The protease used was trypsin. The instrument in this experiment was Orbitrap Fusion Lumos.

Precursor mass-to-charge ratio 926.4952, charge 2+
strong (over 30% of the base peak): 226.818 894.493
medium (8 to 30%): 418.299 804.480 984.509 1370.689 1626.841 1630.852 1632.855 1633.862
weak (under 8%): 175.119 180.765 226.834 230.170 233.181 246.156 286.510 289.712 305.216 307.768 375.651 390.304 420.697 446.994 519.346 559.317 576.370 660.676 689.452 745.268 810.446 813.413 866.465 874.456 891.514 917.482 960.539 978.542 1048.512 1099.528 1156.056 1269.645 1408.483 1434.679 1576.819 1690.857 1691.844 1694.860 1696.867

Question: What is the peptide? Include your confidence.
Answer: (tmtpro)-ITGIDSSPAM(ox)IAEAR
Posterior probability: 0.99

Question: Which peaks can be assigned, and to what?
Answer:
  175.119 y1
  246.156 y2
  305.216 cleaved tag
  390.304 a1
  418.299 b1
  519.346 b2
  559.317 y5
  576.370 b3
  689.452 b4
  804.480 b5
  810.446 y8-64
  874.456 y8
  891.514 b6
  894.493 prec-64^2
  917.482 prec-18^2
  960.539 b7-18
  978.542 b7
  984.509 y10-64
  1048.512 y10
  1269.645 y13-64
  1370.689 y14-64
  1434.679 y14

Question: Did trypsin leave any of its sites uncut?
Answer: No missed cleavages.

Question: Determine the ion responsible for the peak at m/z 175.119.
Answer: The ion observed at m/z 175.119 is y1. It represents the last residue (R), charge 1+.

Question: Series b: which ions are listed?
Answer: b1, b2, b3, b4, b5, b6 and b7.

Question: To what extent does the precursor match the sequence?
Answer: The calculated m/z equals 926.4939; accordingly, the error equals +1.4 ppm.